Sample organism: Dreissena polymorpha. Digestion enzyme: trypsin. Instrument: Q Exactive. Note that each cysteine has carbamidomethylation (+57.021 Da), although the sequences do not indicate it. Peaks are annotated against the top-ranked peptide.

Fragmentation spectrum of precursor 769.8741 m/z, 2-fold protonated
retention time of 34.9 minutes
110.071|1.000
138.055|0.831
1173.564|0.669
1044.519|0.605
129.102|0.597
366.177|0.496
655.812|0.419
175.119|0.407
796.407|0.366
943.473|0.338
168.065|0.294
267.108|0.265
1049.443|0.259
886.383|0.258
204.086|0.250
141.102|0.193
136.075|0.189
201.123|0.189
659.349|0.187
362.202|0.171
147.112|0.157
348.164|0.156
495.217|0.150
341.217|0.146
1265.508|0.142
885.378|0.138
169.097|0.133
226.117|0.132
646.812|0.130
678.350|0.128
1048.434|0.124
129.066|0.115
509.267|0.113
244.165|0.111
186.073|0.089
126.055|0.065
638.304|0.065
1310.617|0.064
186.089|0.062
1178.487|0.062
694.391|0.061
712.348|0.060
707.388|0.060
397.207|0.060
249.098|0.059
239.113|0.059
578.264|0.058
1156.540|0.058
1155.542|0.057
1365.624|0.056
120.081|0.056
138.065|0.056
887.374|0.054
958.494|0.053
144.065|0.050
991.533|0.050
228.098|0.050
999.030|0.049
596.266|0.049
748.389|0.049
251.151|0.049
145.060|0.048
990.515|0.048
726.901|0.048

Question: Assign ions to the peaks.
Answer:
Imm-H 110.07
y9+ 1173.56
y8+ 1044.52
b3+ 366.18
y10++ 655.81
y1+ 175.12
y6+ 796.41
y7+ 943.47
internal HE 267.11
a2+ 201.12
y5+ 659.35
b3-H2O+ 348.16
b4+ 495.22
y10-H2O++ 646.81
y10+ 1310.62
y11++ 712.35
internal HE-H2O 249.10
internal HE-CO 239.11
b5-H2O+ 578.26
y9-NH3+ 1156.54
y9-H2O+ 1155.54
Imm-F 120.08
b5+ 596.27
internal LH 251.15

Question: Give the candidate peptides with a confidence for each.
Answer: DLHETFHNQLER (0.99)